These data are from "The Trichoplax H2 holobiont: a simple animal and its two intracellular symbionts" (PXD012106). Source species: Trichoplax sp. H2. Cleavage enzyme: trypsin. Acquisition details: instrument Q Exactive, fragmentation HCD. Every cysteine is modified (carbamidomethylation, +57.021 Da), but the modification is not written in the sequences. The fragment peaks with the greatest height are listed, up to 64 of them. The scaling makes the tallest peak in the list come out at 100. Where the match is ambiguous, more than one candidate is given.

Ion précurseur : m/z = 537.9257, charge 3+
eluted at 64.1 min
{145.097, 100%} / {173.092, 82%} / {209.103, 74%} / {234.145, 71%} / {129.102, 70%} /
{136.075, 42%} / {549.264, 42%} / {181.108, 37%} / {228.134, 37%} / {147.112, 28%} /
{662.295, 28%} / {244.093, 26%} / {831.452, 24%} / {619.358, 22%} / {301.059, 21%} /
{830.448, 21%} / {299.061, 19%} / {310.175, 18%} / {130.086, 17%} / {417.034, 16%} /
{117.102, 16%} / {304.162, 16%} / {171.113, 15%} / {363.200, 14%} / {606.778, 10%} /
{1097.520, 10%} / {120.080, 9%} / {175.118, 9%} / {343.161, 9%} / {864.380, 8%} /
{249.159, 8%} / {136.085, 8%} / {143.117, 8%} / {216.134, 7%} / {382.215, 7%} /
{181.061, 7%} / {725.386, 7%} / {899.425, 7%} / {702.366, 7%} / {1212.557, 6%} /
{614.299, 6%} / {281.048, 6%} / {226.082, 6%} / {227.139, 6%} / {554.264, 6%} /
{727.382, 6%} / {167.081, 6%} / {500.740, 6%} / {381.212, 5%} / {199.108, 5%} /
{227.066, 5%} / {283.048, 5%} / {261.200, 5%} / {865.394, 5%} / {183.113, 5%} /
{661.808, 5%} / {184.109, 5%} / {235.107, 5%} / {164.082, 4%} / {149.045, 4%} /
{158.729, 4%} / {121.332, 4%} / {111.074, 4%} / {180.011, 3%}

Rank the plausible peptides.
1. TAVQDPTGDHQLDSK (prob. 0.99)

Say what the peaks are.
129.102 y1-H2O; 130.086 y1-NH3; 145.097 a2; 147.112 y1; 173.092 b2; 216.134 y2-H2O; 234.145 y2; 343.161 int(VQD); 382.215 b4-H2O; 500.740 y9++; 549.264 y10++; 606.778 y11++; 661.808 y12-H2O++; 662.295 y12-NH3++; 727.382 y6; 899.425 y8; 1097.520 y10; 1212.557 y11